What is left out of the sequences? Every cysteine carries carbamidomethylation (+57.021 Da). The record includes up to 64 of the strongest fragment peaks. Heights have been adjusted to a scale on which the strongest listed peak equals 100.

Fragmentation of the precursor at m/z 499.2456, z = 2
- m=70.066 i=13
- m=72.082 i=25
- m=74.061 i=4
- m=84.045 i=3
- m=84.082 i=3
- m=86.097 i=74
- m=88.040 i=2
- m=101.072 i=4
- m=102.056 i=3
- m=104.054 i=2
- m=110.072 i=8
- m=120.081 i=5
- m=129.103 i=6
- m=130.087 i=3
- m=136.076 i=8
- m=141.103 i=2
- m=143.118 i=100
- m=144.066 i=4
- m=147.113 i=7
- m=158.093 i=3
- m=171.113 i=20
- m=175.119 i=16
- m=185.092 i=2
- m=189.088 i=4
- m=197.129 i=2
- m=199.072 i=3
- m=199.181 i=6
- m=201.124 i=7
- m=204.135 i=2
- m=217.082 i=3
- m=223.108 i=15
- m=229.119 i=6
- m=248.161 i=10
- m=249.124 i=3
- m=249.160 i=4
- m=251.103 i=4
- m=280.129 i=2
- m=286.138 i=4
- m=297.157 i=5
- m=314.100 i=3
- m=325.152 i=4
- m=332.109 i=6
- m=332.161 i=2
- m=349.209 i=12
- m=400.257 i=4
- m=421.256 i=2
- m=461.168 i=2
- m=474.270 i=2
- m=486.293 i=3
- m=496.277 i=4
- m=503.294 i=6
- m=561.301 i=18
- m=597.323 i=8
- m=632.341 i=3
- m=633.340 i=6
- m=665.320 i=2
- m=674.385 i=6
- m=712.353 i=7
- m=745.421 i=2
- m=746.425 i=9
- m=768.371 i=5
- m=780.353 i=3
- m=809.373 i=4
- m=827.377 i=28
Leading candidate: GLDDTFTTK
Match probability: 0.99
Also possible: none close
Monoisotopic mass: 996.4764 Da
Intensity explained: 61%
Protein: DinB superfamily protein (SRIMR7_34780, A0ABY3ZBS5)
Protein positions: 105-113
Species: Streptomyces rimosus
Residues whose order the peaks leave open: G1-L2
Annotated peaks: y1 +K 147.113; y2 +T 248.161; y3 +T 349.209; y4 +F 496.277; y5 +T 597.323; y6 +D 712.353; y7 +D 827.377; b2 +GL 171.113; b3 +D 286.138; y1-H2O 129.103; y1-NH3 130.087; y7-H2O 809.373; a2 143.118; internal DT-CO 189.088; internal DT-H2O 199.072; internal LD-CO 201.124; internal DT 217.082; internal LD 229.119; internal TF 249.124; internal DDT-H2O 314.100; internal DDT 332.109; imm(T) 74.061; imm(K-NH3) 84.082; imm(L/I) 86.097; imm(D) 88.040; imm(F) 120.081

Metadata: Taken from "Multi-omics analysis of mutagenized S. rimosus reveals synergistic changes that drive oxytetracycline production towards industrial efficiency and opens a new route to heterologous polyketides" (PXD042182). Material from Streptomyces rimosus subsp. rimosus was analysed. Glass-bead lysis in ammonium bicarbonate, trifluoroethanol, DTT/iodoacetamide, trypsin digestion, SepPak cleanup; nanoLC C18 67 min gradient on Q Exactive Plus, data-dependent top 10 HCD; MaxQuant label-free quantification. Sample conditions: material: cells. Peptides were produced with trypsin as the protease. Processing: isotope clusters collapsed and converted to charge 1; other peaks left as measured.